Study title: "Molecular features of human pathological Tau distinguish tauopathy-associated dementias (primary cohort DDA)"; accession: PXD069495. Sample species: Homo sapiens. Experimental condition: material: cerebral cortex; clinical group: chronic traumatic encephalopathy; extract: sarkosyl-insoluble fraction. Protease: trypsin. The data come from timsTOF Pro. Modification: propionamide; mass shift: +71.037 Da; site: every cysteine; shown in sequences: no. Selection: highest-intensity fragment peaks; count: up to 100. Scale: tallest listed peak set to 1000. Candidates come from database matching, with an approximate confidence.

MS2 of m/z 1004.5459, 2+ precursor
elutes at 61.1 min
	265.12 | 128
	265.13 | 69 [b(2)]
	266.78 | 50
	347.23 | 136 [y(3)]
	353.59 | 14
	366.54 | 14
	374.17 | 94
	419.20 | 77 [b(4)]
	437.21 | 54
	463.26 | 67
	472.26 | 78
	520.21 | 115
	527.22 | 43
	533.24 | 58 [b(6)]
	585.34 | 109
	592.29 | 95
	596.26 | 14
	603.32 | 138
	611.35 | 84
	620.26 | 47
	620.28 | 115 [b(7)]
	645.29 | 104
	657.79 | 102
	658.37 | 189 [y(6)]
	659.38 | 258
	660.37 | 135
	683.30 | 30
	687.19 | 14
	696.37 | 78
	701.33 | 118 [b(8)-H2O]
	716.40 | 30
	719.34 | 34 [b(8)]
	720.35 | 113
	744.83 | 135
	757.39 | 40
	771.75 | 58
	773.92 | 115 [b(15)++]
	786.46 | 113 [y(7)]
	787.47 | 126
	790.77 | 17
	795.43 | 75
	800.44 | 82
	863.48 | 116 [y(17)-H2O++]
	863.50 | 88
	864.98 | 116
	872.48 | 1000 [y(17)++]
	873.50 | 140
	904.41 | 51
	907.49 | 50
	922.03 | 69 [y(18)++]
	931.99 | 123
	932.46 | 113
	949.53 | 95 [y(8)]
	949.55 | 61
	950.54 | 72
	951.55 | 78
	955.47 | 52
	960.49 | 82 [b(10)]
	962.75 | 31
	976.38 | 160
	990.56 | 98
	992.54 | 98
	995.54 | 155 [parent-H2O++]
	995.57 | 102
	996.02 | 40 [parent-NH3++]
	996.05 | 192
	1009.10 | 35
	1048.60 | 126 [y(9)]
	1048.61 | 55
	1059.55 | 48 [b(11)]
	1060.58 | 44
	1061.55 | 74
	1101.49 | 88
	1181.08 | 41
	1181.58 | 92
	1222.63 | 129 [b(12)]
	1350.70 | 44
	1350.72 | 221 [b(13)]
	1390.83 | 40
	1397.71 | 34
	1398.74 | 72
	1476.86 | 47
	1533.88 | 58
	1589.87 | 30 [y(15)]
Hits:
1. (+27.99)-HVPGGGSVQIVYKPVDLSK, 80%
2. anything else, 20%
Neutral mass: 2007.077 Da